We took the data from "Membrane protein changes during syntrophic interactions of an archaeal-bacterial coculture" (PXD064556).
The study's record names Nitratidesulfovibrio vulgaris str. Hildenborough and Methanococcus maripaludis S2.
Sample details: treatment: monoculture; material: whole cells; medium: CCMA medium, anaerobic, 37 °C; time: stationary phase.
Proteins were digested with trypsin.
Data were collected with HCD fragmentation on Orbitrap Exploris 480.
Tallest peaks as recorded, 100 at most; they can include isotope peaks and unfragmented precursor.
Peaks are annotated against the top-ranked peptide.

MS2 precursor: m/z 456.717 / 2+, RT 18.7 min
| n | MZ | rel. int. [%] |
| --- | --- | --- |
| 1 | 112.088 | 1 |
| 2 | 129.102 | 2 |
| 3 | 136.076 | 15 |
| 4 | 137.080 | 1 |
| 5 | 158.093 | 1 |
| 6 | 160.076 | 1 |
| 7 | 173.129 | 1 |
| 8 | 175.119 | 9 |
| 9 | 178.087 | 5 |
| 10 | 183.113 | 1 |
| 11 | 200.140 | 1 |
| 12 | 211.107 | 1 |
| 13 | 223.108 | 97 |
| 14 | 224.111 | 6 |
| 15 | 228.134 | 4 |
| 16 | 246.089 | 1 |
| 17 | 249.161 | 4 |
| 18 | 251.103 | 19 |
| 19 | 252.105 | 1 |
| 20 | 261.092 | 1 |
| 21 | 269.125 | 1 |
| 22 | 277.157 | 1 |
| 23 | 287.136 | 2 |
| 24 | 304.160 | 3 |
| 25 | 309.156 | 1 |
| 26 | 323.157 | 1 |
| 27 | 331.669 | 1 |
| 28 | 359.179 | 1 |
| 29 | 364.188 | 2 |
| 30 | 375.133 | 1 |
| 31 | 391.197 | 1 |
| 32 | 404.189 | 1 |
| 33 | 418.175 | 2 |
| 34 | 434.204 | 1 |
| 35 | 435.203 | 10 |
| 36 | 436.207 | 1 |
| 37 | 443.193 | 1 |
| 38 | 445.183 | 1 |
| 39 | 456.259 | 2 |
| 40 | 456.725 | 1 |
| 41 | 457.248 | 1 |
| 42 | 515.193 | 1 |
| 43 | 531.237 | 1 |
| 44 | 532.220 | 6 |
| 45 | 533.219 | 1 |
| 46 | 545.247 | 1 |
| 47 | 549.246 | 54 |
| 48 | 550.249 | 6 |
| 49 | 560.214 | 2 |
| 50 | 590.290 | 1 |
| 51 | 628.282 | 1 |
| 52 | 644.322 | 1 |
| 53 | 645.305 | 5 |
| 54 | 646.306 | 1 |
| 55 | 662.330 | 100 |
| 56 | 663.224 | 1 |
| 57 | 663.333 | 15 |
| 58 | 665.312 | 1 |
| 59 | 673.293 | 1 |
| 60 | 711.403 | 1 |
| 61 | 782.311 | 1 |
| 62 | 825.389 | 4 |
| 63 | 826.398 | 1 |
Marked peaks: immonium R-NH3 112.088, immonium Y 136.076, immonium Y+i 137.080, y1-NH3 158.093, y1 175.119, internal LN-CO 200.140, a2 223.108, a2+i 224.111, internal LN 228.134, internal YL-CO 249.161, b2 251.103, b2+i 252.105, internal ME 261.092, internal YL 277.157, y2-NH3 287.136, y2 304.160, y5-NH3^2 323.157, y5^2 331.669, b3 364.188, internal NME 375.133, internal YLN 391.197, y3-NH3 418.175, y3 435.203, y3+i 436.207, y4-H2O 531.237, y4-NH3 532.220, y4-NH3+i 533.219, y4 549.246, y4+i 550.249, y5-H2O 644.322, y5-NH3 645.305, y5-NH3+i 646.306, y5 662.330, y5+i 663.333, y6 825.389, y6+i 826.398
Likeliest peptide: SYLNMER
Assignment confidence: 99%
Modified residues: none | Calculated mass: 911.4171 Da | Bond coverage: 6 of 6 | Taxon: Methanococcus maripaludis | Observed mass: 911.419 Da | Stretches of unproven order: none